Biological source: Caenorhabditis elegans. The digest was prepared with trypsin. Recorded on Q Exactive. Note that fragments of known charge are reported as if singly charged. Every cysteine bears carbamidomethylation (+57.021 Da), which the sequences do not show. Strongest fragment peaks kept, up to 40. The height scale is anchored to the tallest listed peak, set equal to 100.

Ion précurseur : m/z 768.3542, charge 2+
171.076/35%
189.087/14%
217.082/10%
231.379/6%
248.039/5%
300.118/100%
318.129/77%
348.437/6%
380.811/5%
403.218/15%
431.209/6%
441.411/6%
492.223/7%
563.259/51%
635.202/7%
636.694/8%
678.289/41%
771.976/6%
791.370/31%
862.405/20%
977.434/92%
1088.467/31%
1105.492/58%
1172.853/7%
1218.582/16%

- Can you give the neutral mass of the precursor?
  1534.694 Da. Working: subtract the proton mass 1.00728 from the m/z, then multiply by 2.

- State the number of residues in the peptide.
  Residues: 14.

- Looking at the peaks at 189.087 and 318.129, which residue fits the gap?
  Spacing 129.042 -> glutamate (E), residue mass 129.043.

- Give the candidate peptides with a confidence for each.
  TSEIQDALDACNAK
Certainty: confident
Next best: none in contention

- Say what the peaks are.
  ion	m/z
y4	492.223
y5	563.259
y6	678.289
y7	791.370
y8	862.405
y9	977.434
y10	1105.492
y11	1218.582
b2	189.087
b3	318.129
b4	431.209
y10-NH3	1088.467
b2-H2O	171.076
b3-H2O	300.118
a4	403.218
SE internal	217.082